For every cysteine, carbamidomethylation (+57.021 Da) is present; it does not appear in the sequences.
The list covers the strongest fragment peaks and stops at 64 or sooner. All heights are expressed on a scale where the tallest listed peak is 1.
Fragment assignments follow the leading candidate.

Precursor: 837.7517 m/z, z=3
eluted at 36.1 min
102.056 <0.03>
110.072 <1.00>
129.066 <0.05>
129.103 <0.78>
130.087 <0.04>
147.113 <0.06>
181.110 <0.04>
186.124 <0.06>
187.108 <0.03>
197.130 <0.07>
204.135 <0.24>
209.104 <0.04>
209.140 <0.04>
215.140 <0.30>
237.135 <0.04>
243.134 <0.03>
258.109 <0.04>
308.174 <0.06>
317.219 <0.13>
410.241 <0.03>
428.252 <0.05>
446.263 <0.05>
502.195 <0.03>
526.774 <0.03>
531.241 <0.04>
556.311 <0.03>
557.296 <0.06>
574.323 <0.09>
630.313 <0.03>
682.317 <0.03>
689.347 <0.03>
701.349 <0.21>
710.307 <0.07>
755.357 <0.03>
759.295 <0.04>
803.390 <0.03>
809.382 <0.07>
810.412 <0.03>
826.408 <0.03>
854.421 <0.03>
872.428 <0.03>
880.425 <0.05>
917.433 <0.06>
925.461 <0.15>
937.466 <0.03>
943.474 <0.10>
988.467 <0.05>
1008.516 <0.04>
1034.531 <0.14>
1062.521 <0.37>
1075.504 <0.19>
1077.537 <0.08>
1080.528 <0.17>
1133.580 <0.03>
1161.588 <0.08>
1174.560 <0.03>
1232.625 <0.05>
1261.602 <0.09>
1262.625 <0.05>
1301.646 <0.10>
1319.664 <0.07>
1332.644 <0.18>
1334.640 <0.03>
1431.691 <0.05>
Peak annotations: 147.113 is y1 +K, 204.135 is y2 +G, 317.219 is y3 +I, 446.263 is y4 +E, 574.323 is y5 +Q, 689.347 is y6 +D, 803.390 is y7 +N, 917.433 is y8 +N, 988.467 is y9 +A, 1075.504 is y10 +S, 1174.560 is y11 +V, 1261.602 is y12 +S, 1332.644 is y13 +A, 243.134 is b2 +EI, 428.252 is b4 +KG, 943.474 is b9, 1080.528 is b10 +H, 129.103 is y1-H2O, 130.087 is y1-NH3, 186.124 is y2-H2O, 187.108 is y2-NH3, 556.311 is y5-H2O, 557.296 is y5-NH3, 410.241 is b4-H2O, 755.357 is b7-H2O, 854.421 is b8-H2O, 925.461 is b9-H2O, 1062.521 is b10-H2O, 1161.588 is b11-H2O, 1232.625 is b12-H2O, 1319.664 is b13-H2O, 102.056 is a1, 215.140 is a2, 181.110 is internal-AH-CO, 209.104 is internal-AH, 209.140 is internal-HV-CO, 237.135 is internal-HV, 258.109 is internal-QE, 308.174 is internal-VAH, 110.072 is imm(H)
Top hit: EIKGSEEVAHVASVSANNDQEIGK
Certainty: confident
Other possibilities: none close
Monoisotopic mass: 2510.2249 Da; Precursor mass error: +3.3 ppm; Share of listed intensity explained: 79%; Backbone bonds with an ion: 17 of 23; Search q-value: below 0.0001; Neutral mass: 2510.233 Da; Order not shown by the fragments: E1-I2, K3-G4, S5-A9

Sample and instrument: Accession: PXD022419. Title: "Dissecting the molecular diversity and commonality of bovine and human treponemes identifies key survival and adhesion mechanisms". Peptides were produced with trypsin as the protease. Spectra were acquired on Q Exactive.